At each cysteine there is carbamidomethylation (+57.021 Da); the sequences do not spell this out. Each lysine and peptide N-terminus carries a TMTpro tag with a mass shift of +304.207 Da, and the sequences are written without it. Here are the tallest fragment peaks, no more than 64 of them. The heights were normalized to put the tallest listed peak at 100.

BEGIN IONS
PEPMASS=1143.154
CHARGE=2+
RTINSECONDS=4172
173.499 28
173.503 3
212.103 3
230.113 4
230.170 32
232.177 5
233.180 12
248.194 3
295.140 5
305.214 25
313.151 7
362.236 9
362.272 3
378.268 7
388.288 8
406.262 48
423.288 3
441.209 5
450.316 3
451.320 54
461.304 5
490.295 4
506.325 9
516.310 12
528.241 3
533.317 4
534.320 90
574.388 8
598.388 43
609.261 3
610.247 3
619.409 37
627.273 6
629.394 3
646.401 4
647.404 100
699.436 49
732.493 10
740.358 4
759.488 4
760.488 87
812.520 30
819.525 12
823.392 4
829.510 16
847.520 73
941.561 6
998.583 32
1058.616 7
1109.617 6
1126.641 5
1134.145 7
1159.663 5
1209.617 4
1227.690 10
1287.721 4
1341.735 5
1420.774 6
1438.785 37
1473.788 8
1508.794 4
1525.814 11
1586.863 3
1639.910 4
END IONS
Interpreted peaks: y(1) +K at 451.320 | y(2) +F at 598.388 | y(3) +T at 699.436 | y(4) +L at 812.520 | y(5) +E at 941.561 | y(6) +G at 998.583 | y(7) +Q at 1126.641 | y(8) +T at 1227.690 | y(9) +N at 1341.735 | y(10) +P at 1438.785 | y(11) +S at 1525.814 | b(1) +T at 406.262 | b(2) +Q at 534.320 | b(3) +I at 647.404 | b(4) +L at 760.488 | b(5) +S at 847.520 | b(7) +PN at 1058.616 | b(8) +T at 1159.663 | b(9) +Q at 1287.721 | b(11) +GE at 1473.788 | b(12) +L at 1586.863 | y(7)-17 at 1109.617 | y(10)-18 at 1420.774 | y(11)-17 at 1508.794 | b(2)-18 at 516.310 | b(3)-18 at 629.394 | b(5)-18 at 829.510 | a(1) at 378.268 | a(2) at 506.325 | a(3) at 619.409 | a(4) at 732.493 | a(5) at 819.525 | p-18(2+) at 1134.145 | int PN at 212.103 | int TQ at 230.113 | int PNT-18 at 295.140 | int PNT at 313.151 | int PNTQ at 441.209 | int PNTQGE at 627.273 | whole tag at 305.214
Best hit: TQILSPNTQGELTFK
Match confidence: high, 99%
Modified residues: only the fixed ones | Elemental formula: C90[13C]14H171N21[15N]4O31 | Calculated mass: 2284.2924 Da | Share of listed intensity explained: 84% | Protein: N-acetylgalactosamine kinase (Galk2, Q5XIG6) | Organism: Rattus norvegicus | Precursor neutral mass: 2284.293 Da

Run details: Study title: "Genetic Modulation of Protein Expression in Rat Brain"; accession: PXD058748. The analysed material came from Rattus norvegicus. Sample conditions: material: whole brain. Cleaved with trypsin. Spectra from Orbitrap Fusion, fragmentation method HCD.